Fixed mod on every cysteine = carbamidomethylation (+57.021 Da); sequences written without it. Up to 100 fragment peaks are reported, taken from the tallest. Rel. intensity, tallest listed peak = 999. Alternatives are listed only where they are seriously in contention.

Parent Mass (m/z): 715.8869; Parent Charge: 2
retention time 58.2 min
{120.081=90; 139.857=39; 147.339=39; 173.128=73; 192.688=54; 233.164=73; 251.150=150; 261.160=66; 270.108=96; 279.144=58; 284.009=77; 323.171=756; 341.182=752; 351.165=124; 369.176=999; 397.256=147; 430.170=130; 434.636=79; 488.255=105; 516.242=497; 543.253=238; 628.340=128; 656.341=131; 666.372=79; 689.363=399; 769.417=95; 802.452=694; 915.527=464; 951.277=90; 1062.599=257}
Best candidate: [Gln->pyro-Glu]-QGTVFILYEHLK (near certain)
Modified residues: cyclisation to pyroglutamate on the N-terminus
Calculated monoisotopic mass: 1429.7606 Da
Error: -0.9 ppm
Share of listed intensity explained: 74%
Protein match: IQ domain-containing protein H (IQCH, Q86VS3)
Location: 936-947
Protein's organism: Homo sapiens
Observed mass: 1429.759 Da
Order not fixed by the main ion series: Q1-T3, Y8-E9, H10-K12
Peaks accounted for:
  397.256 y(3)
  689.363 y(5)
  802.452 y(6)
  915.527 y(7)
  1062.599 y(8)
  270.108 b(3)
  369.176 b(4)
  516.242 b(5)
  351.165 b(4)-H2O
  341.182 a(4)
  233.164 internal-FI-CO
  251.150 internal-HL
  261.160 internal-FI
  430.170 internal-YEH
  543.253 internal-LYEH
  120.081 imm. F

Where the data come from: Species sampled: Homo sapiens. Proteins were proteolysed with trypsin. The experiment used HCD for fragmentation.